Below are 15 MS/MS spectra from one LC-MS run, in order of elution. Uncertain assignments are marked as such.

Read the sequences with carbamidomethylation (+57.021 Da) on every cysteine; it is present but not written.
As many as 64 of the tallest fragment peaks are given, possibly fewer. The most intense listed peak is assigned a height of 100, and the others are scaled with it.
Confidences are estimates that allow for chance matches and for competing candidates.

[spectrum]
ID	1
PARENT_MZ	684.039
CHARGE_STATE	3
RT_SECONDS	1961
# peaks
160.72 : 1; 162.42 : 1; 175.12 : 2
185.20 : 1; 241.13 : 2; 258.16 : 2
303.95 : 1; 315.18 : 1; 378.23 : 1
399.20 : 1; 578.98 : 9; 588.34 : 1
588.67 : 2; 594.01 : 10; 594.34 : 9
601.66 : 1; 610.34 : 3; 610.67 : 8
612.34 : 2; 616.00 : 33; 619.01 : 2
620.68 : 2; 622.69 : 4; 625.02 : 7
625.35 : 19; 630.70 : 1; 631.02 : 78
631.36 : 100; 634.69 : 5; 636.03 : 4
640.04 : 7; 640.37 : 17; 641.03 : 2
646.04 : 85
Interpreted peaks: none
Top hit: unidentified

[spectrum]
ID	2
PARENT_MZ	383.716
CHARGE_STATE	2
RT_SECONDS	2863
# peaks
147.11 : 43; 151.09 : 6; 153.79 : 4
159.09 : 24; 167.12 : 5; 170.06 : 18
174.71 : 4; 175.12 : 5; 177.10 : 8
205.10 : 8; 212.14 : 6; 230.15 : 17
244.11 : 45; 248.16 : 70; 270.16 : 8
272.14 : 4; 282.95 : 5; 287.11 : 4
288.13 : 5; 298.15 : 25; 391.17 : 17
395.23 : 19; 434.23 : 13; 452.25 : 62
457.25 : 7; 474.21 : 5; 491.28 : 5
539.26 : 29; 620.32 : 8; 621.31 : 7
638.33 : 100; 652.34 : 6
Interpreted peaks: none
Top hit: no peptide assigned

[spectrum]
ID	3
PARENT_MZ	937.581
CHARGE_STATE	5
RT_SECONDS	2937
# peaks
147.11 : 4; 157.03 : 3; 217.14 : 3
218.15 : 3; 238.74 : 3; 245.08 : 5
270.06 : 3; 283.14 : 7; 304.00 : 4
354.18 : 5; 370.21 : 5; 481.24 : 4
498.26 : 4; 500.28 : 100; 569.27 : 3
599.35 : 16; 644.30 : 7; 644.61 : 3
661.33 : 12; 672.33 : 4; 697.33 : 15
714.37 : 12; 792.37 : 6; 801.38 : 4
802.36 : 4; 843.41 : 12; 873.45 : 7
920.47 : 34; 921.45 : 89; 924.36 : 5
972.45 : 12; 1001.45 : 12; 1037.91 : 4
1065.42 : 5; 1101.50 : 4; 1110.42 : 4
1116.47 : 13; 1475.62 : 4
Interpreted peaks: none
Top hit: unassigned

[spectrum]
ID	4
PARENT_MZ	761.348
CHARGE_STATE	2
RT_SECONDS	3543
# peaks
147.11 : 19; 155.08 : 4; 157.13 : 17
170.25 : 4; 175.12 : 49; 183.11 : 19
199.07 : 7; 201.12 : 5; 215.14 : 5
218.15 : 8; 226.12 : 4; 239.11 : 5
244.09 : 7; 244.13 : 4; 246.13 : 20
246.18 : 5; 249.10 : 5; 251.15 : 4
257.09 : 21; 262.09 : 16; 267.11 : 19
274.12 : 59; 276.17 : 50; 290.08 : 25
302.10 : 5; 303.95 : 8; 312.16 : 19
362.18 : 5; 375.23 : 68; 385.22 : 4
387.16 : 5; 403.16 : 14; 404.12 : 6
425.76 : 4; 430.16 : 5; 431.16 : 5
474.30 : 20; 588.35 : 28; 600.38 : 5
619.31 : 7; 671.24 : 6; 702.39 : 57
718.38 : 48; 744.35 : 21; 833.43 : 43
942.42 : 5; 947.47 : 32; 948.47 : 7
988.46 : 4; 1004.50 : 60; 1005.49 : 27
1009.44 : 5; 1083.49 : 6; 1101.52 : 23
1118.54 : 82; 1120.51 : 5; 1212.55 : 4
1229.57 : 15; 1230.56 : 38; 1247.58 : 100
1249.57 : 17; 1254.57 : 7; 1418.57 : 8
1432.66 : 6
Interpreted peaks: none
Top hit: unassigned

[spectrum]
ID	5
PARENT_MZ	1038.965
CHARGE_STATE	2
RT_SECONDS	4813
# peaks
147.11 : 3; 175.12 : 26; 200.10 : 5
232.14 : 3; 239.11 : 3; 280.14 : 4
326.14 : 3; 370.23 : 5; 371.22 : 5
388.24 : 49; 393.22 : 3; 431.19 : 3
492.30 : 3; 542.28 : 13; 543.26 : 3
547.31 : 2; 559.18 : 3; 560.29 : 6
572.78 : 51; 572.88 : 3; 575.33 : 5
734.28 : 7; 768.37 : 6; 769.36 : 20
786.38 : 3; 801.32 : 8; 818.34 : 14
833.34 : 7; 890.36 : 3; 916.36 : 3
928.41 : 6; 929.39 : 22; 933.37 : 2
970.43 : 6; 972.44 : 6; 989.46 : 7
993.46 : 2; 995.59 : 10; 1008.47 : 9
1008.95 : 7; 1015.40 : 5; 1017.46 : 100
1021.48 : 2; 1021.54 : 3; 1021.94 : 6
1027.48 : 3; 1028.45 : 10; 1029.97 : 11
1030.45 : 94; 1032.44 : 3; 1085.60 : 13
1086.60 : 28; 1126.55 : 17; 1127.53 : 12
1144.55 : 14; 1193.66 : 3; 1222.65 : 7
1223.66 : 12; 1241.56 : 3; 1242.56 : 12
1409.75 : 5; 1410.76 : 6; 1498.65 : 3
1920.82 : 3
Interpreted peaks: none
Top hit: unidentified

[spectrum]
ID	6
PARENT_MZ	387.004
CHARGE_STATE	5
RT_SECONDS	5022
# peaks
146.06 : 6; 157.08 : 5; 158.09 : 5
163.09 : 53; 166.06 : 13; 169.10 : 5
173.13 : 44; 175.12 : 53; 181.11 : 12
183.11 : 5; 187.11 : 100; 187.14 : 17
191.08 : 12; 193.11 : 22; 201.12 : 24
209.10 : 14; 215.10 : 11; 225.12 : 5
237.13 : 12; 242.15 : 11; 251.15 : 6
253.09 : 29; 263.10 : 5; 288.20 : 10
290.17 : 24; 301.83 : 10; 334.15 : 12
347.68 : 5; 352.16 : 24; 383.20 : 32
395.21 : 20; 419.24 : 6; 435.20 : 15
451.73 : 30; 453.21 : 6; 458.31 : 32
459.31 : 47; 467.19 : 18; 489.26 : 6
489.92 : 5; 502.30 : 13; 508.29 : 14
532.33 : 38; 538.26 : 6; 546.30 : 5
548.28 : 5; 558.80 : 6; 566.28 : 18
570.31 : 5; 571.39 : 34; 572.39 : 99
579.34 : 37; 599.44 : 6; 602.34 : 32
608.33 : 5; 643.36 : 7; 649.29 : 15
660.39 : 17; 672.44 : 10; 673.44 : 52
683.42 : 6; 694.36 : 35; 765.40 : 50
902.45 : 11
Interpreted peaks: none
Top hit: no reliable match

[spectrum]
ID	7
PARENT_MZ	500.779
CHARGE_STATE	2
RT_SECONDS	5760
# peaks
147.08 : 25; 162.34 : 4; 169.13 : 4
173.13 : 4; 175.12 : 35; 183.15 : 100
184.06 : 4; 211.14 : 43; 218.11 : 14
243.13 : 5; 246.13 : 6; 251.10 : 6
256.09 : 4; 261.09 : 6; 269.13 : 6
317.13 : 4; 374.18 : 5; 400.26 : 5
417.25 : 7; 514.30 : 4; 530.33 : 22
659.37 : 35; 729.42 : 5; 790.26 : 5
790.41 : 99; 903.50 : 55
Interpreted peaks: none
Top hit: unknown

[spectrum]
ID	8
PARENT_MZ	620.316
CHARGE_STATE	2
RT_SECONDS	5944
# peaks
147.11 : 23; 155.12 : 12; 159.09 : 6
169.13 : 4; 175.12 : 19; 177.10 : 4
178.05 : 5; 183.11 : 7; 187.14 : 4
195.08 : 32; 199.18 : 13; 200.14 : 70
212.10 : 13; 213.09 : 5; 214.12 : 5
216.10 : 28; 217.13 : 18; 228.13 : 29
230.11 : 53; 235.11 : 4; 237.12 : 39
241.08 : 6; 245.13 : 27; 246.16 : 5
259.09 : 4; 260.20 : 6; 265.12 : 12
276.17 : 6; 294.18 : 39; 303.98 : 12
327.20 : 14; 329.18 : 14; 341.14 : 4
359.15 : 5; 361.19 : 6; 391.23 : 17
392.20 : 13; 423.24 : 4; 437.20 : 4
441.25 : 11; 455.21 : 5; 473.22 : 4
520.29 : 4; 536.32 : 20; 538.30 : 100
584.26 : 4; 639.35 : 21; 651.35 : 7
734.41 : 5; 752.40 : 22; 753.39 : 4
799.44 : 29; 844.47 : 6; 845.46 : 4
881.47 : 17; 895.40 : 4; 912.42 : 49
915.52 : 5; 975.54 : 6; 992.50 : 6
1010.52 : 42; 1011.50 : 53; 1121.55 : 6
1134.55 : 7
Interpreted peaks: y1 175.12 | y2 276.17 | y3 423.24 | y4 536.32 | y5 651.35 | y6 752.40 | y7 912.42 | y8 1011.50 | b2 228.13 | b3 327.20 | y7-NH3 895.40 | a2 200.14
Top hit: NLVCTDLFTR with an M+1 precursor
Confidence in the match: fairly high, 90%
PTMs: only the fixed ones | Theoretical neutral mass: 1237.6125 Da | Order not shown by the fragments: N1-L2

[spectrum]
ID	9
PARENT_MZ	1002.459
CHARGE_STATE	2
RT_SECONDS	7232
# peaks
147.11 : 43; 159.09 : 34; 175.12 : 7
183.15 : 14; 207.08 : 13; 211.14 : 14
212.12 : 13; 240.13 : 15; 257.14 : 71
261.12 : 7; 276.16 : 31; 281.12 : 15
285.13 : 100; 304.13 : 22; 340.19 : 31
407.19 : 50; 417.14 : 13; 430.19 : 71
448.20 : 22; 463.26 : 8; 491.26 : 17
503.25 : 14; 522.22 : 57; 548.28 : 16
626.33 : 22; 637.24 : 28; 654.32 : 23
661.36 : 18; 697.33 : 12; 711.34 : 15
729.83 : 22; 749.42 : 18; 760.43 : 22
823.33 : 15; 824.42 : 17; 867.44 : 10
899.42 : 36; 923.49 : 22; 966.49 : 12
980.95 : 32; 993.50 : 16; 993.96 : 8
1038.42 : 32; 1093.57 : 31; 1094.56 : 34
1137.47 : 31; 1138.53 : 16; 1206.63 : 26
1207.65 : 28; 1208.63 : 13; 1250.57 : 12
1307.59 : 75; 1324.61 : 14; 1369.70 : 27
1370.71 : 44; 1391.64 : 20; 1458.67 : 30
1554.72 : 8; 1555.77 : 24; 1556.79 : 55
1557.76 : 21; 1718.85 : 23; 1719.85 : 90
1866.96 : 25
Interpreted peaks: none
Top hit: no peptide assigned

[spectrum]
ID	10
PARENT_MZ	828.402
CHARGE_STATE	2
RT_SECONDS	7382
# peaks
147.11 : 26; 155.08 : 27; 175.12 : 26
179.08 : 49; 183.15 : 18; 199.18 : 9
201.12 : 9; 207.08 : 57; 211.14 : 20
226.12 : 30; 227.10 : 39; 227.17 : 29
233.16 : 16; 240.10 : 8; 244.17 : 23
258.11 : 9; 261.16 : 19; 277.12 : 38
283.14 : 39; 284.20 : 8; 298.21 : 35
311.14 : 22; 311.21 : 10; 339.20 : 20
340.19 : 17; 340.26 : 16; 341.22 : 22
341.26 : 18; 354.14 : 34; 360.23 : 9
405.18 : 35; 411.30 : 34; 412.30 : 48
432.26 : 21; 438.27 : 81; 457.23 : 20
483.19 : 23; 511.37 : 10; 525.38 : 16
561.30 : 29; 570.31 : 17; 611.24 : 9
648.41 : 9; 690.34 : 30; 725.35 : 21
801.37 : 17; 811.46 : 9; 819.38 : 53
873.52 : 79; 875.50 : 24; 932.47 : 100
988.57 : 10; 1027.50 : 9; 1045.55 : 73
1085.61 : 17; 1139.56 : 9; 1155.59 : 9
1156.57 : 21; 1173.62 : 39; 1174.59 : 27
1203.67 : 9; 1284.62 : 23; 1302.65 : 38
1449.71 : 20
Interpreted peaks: none
Top hit: unidentified

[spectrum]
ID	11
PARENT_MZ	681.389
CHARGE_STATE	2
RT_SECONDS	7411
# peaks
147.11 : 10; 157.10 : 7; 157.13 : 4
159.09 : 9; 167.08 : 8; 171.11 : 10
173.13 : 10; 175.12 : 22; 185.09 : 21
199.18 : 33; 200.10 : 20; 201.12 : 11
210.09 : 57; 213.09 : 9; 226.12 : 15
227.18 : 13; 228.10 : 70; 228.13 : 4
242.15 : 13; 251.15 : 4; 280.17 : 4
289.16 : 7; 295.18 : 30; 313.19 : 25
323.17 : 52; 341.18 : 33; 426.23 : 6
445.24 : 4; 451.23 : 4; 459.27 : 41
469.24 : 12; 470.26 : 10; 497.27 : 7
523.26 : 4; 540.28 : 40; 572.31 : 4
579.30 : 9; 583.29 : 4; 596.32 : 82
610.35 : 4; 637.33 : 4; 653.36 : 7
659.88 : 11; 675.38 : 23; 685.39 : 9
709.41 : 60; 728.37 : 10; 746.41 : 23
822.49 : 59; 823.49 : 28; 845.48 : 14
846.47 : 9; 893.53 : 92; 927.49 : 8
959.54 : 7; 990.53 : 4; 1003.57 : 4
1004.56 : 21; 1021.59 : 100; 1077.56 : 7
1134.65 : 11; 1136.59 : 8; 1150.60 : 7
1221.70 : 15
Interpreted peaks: none
Top hit: no peptide assigned

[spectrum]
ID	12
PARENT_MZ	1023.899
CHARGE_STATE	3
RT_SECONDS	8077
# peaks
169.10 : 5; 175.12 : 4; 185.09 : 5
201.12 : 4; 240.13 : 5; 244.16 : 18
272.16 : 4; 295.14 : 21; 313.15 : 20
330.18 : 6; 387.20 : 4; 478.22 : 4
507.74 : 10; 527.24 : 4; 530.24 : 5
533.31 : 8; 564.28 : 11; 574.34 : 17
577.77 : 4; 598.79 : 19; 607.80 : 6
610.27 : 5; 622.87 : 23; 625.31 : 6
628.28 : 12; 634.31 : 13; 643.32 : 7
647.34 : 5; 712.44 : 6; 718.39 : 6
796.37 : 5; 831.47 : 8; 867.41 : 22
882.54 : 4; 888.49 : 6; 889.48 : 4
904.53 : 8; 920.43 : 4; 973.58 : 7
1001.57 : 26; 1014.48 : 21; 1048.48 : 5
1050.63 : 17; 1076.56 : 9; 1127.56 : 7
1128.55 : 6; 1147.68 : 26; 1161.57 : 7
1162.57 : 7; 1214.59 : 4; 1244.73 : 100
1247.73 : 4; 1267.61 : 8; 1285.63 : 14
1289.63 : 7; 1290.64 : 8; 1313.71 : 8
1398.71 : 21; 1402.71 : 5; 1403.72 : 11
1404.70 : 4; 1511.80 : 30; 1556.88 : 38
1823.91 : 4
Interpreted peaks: none
Top hit: not identified

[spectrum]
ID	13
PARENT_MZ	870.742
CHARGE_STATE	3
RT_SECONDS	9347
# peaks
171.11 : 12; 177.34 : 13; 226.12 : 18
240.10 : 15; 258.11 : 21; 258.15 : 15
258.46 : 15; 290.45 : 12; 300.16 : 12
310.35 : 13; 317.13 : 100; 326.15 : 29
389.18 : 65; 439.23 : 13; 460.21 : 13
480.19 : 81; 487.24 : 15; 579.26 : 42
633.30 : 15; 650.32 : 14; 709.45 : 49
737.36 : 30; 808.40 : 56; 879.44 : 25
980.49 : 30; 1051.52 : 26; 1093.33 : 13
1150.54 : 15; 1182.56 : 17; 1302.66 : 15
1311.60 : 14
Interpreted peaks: none
Top hit: no reliable match

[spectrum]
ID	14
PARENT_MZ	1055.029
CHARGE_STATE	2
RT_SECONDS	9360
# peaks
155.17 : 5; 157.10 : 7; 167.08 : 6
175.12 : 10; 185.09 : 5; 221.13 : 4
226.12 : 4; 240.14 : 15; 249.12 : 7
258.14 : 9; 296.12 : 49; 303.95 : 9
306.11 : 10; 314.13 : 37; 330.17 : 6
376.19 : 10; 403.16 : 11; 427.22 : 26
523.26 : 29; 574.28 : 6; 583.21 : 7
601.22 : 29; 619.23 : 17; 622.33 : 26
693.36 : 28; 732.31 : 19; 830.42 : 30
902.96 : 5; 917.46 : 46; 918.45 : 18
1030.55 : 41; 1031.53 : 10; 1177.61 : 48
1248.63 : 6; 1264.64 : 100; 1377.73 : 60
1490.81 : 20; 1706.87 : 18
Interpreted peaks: none
Top hit: none found

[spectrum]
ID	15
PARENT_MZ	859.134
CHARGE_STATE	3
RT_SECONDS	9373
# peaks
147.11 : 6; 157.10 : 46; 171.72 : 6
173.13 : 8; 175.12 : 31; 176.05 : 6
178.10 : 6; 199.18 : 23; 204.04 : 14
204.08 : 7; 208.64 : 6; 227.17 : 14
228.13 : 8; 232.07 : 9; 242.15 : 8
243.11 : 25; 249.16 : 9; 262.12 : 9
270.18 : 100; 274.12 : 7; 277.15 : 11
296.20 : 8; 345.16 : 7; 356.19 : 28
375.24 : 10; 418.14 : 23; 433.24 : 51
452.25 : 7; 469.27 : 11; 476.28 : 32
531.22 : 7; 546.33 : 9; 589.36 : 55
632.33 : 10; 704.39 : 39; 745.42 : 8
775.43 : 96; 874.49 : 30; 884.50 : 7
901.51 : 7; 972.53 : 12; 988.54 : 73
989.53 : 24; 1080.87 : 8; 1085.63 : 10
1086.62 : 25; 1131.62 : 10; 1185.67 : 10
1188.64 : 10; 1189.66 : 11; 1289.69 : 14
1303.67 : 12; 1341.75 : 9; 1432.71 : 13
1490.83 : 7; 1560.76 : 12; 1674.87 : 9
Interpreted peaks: none
Top hit: none found

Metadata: Organism: Homo sapiens. The sample: material: primary meningeal cells; extract: tryptic digest, total proteome. Digestion protease: trypsin. For these measurements the instrument was Q Exactive HF.